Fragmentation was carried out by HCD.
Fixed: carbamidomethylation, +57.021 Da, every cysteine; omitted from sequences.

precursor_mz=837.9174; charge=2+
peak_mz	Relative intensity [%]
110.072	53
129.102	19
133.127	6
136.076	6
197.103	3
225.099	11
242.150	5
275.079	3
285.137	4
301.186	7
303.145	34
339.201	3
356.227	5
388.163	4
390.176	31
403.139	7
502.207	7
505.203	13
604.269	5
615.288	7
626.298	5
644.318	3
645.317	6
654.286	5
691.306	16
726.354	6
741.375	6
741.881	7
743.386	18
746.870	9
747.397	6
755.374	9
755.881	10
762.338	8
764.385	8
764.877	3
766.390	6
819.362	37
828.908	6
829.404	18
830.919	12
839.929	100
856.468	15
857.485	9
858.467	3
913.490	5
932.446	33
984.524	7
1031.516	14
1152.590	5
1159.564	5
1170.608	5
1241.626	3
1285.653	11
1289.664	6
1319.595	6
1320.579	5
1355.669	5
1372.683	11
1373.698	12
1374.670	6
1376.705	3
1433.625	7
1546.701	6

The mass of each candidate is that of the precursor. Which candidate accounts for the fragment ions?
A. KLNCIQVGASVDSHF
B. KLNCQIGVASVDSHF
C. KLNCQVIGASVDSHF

KLNCQVIGASVDSHF (C).

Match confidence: almost certain
Peak annotations: [(110.072, "H immonium"), (819.362, "y8"), (303.145, "y2"), (932.446, "y9"), (390.176, "y3"), (829.404, "precursor-17^2"), (743.386, "b6"), (691.306, "y6"), (856.468, "b7"), (1031.516, "y10"), (505.203, "y4"), (1285.653, "b12"), (1372.683, "b13"), (225.099, "internal-SH"), (755.881, "b14^2 13C"), (746.870, "b14-17^2"), (755.374, "b14^2"), (762.338, "y7"), (403.139, "internal-NCQ"), (502.207, "internal-NCQV"), (1433.625, "y13"), (984.524, "b9"), (726.354, "b6-17"), (828.908, "precursor-18^2"), (1319.595, "y12"), (1159.564, "y11"), (626.298, "b5-18"), (356.227, "b3"), (242.150, "internal-IGA"), (604.269, "y5"), (1170.608, "b11"), (913.490, "b8"), (1355.669, "b13-17"), (388.163, "internal-LNC"), (339.201, "b3-17"), (644.318, "b5"), (275.079, "internal-NC"), (197.103, "internal-SH-28")]